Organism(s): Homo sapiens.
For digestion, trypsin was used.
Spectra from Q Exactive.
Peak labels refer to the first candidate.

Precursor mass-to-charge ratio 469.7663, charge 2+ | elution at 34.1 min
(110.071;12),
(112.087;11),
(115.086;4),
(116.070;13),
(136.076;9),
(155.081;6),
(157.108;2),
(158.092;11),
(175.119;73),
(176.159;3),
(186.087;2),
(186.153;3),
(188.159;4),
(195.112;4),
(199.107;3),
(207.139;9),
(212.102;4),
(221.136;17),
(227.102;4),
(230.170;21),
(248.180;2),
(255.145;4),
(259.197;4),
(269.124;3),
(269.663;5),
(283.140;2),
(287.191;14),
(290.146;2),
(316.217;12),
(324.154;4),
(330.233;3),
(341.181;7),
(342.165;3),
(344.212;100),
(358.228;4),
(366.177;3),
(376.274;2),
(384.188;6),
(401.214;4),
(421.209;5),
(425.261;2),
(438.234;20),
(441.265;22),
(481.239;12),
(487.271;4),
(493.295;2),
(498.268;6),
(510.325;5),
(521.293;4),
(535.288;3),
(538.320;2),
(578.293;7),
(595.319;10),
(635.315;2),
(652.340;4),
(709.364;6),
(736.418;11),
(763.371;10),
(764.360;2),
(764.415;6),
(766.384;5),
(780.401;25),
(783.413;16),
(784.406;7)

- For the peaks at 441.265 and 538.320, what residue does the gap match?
  Subtraction gives 97.055, which matches the residue mass of proline (P) (97.053).

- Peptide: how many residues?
  Peptide length = 7 residues.

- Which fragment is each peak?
  112.087  R-NH3 immonium
155.081  internal GP
157.108  y(1)-H2O
158.092  y(1)-NH3
175.119  y(1)
195.112  internal PP
199.107  internal PE-CO
227.102  internal PE
230.170  intact tag
259.197  a(1)
287.191  b(1)
316.217  a(2)
324.154  internal PPE
344.212  b(2)
384.188  y(3)-NH3
401.214  y(3)
421.209  internal PPPE
441.265  b(3)
481.239  y(4)-NH3
498.268  y(4)
510.325  a(4)
538.320  b(4)
578.293  y(5)-NH3
595.319  y(5)
635.315  y(6)-NH3
652.340  y(6)
736.418  a(6)
764.415  b(6)

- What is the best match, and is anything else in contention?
  1. [TMT6plex]-GGPPPER (confidence 0.95)

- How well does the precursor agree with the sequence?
  The m/z calculates to 469.7665, so the error is -0.4 ppm.

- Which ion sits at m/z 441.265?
  The annotation at m/z 441.265 is b(3), which stands for the first 3 residues (GGP), charge 1+.

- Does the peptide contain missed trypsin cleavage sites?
  None were missed.

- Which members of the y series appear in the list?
  y1, y3, y4, y5 and y6.